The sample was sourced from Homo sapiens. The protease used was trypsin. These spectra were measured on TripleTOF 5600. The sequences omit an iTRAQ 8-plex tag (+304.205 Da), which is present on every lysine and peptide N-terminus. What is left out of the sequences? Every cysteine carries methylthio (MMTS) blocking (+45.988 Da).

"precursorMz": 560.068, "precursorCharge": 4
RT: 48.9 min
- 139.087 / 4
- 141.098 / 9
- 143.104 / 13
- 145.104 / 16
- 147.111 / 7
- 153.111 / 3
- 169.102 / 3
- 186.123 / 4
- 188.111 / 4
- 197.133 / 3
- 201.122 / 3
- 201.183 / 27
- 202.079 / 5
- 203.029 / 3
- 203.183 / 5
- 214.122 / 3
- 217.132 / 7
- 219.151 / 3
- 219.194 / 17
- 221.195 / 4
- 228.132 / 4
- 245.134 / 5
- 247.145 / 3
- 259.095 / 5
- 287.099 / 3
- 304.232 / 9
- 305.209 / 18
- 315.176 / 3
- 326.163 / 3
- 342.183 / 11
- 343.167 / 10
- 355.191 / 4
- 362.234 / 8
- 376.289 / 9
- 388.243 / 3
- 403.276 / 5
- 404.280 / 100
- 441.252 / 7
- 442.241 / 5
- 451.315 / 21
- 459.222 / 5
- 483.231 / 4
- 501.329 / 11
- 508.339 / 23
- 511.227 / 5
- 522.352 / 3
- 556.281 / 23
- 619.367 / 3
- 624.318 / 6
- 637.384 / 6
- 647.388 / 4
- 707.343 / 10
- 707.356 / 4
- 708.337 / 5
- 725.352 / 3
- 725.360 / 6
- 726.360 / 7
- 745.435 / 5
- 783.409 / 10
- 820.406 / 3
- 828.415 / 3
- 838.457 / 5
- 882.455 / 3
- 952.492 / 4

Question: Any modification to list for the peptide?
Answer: No modifications to list.

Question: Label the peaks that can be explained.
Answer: 305.209 cleaved tag, 376.289 a1, 404.280 b1, 451.315 y1, 459.222 int(PFVD), 501.329 b2, 508.339 y2, 619.367 y3-H2O, 637.384 y3, 838.457 y5, 952.492 y6

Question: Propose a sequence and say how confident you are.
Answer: {"VPPFVDLNVNSNEGK": "99%"}